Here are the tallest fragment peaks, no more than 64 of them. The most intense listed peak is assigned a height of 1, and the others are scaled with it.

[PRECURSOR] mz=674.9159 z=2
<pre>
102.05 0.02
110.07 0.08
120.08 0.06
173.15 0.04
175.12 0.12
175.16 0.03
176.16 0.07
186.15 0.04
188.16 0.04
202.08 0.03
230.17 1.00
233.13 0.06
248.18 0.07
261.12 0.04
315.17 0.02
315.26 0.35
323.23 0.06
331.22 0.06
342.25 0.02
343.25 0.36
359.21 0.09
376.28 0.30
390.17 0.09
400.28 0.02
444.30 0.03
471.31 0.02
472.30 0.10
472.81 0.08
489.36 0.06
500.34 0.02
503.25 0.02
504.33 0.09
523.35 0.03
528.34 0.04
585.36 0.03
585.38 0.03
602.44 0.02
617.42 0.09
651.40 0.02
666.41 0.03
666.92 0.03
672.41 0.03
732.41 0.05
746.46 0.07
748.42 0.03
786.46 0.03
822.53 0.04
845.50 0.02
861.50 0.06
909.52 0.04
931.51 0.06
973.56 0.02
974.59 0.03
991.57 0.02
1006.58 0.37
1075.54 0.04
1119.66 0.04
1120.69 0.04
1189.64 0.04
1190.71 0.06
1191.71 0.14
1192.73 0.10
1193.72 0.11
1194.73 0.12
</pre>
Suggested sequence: [TMT6plex]-LPYELQK[TMT6plex] (confidence 99%)
Modifications: a TMT 6/10/11-plex tag on the N-terminus and a TMT 6/10/11-plex tag on K7
Theoretical neutral mass: 1347.8168 Da
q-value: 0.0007
Residues the ladder does not order: none
Matched peaks:
376.28 → y(1)
504.33 → y(2)
617.42 → y(3)
746.46 → y(4)
909.52 → y(5)
1006.58 → y(6)
343.25 → b(1)
732.41 → b(4)
845.50 → b(5)
973.56 → b(6)
585.36 → b(3)-H2O
315.26 → a(1)
666.41 → precursor-NH3²⁺
390.17 → internal PYE
503.25 → internal PYEL
102.05 → Imm-E
230.17 → whole tag
666.92 → precursor-NH3²⁺ iso1

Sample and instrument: Organism of origin: Rattus norvegicus. The sample: strain: INS-1E; material: cell lysate; medium: Krebs-Ringer bicarbonate HEPES buffer; multiplexed conditions: high glucose 16.7 mM and low glucose 2.5 mM at 5, 30 and 60 min. Digestion enzyme: trypsin. Instrument of acquisition: LTQ Orbitrap Elite.